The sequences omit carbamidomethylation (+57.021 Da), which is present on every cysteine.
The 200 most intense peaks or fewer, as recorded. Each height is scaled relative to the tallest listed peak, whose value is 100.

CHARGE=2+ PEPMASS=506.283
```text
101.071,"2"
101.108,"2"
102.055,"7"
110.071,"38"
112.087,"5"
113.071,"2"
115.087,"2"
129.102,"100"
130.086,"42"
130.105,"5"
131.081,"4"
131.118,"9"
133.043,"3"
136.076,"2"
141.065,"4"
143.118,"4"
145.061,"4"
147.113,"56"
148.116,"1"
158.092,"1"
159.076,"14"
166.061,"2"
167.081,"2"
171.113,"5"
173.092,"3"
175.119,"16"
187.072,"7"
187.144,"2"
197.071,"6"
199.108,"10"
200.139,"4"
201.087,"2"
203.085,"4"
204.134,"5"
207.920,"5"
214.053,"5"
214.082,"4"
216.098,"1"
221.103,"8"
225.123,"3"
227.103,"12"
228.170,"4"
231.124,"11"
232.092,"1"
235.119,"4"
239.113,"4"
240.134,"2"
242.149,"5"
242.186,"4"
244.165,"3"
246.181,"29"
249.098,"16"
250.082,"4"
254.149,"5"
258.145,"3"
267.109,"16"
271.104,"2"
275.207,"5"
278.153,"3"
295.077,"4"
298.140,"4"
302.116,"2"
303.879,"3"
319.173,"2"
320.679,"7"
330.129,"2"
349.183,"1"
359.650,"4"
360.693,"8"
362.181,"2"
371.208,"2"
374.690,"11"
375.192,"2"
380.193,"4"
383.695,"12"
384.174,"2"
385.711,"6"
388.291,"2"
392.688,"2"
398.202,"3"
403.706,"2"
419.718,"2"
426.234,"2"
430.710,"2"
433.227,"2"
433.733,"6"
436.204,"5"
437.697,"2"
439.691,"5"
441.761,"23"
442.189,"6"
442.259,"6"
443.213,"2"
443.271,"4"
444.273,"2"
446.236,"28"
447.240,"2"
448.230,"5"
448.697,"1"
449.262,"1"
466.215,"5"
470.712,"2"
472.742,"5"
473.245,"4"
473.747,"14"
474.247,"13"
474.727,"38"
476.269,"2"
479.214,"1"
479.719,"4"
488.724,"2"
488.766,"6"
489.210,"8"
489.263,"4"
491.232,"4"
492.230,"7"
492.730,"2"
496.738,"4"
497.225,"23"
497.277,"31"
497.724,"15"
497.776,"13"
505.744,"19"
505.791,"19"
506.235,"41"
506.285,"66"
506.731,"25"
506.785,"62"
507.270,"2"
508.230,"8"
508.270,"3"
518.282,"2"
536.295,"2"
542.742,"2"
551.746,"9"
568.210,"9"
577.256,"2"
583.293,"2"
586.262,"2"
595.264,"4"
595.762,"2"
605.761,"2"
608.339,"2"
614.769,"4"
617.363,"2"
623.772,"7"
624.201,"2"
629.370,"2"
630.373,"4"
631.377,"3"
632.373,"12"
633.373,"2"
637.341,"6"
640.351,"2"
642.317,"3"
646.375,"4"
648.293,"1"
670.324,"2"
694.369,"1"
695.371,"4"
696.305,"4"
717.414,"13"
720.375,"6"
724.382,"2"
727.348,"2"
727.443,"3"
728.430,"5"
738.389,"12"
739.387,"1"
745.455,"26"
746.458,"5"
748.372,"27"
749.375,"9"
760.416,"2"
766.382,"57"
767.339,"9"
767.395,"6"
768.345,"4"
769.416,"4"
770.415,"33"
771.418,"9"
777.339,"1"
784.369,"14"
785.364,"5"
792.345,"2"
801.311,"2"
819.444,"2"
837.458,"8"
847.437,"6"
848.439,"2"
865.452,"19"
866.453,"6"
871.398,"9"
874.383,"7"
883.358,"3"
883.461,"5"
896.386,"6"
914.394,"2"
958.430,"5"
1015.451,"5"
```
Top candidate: EHIRTEVK
Probability correct: 0.99
PTMs: none; Chemical formula: C43H74N14O14; Monoisotopic mass: 1010.5509 Da; Cleavages seen: 7 of 7; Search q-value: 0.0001; Protein's organism: Homo sapiens; Observed mass: 1010.551 Da
Explained peaks:
y1-H2O 129.10
parent++ 506.29
parent++ M+1 506.79
b6 766.38
y1 147.11
y1-NH3 130.09
imm(H) 110.07
parent-H2O++ 497.28
y2 246.18
b6-H2O 748.37
y6 745.46
y7++ 441.76
b7 865.45
b2-H2O 249.10
b2 267.11
parent-H2O++ M+1 497.78
y5 632.37
b6++ 383.70
a6 738.39
b6-H2O++ 374.69
b6-H2O M+1 749.38
a7 837.46
a1 102.06
b7 M+1 866.45
b5 637.34
b7-H2O 847.44
y7++ M+1 442.26
y6 M+1 746.46
y6-NH3 728.43
y1-H2O M+1 130.11
imm(R-NH3) 112.09
b3 380.19
y2-H2O 228.17
a2 239.11
y6-H2O 727.44
b7-H2O M+1 848.44
y4 476.27
b4-H2O 518.28
b4 536.30
b6-H2O++ M+1 375.19
b3-H2O 362.18
b7++ 433.23
y5 M+1 633.37
b5++ 319.17
imm(K) 101.11
y1 M+1 148.12
a6 M+1 739.39

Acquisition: The biological material was derived from Homo sapiens. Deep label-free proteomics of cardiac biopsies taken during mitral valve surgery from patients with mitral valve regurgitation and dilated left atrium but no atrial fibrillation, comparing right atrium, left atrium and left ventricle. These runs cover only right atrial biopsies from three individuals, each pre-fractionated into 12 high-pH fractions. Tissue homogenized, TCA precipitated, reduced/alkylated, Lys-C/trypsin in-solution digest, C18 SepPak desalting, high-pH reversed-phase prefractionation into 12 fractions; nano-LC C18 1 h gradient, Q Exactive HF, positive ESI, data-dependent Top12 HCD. Sample details: material: right atrium biopsy; clinical group: mitral valve regurgitation; fraction: 10. Enzyme used for proteolysis: trypsin. Fragmentation: HCD.